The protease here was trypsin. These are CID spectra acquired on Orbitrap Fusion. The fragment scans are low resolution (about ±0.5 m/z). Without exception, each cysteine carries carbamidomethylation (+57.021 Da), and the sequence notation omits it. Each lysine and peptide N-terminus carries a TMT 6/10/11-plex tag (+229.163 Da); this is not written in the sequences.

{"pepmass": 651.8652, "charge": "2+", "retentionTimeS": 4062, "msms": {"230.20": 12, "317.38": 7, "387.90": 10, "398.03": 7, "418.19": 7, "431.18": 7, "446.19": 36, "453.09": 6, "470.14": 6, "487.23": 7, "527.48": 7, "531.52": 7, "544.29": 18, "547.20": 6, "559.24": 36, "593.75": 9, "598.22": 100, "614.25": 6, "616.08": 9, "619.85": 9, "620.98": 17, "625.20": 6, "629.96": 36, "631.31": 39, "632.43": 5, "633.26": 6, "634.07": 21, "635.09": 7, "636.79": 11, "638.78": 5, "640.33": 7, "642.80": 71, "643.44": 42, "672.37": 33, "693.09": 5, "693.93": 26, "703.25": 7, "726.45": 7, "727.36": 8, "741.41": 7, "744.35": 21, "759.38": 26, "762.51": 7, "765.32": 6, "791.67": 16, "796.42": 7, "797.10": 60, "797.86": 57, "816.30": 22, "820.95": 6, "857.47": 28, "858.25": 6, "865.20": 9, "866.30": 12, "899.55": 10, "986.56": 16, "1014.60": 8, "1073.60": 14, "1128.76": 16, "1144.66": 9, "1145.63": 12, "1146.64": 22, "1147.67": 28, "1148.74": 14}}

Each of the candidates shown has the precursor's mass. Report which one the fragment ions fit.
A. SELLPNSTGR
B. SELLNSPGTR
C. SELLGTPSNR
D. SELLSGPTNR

SELLSGPTNR, labeled D. Ion matches (b and y): 9 for A, 9 for B, 10 for C and 14 for D.

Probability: 99%
Matched peaks:
- a(2), 418.19
- b(2), 446.19
- y(4)-17, 470.14
- y(4), 487.23
- y(5), 544.29
- b(3), 559.24
- y(6)-17, 614.25
- y(6), 631.31
- y(6) 13C, 632.43
- precursor-18^2, 642.80
- b(4), 672.37
- y(7)-18, 726.45
- y(7)-17, 727.36
- b(5)-18, 741.41
- y(7), 744.35
- b(5), 759.38
- b(6), 816.30
- y(8), 857.47
- y(9), 986.56
- b(8), 1014.60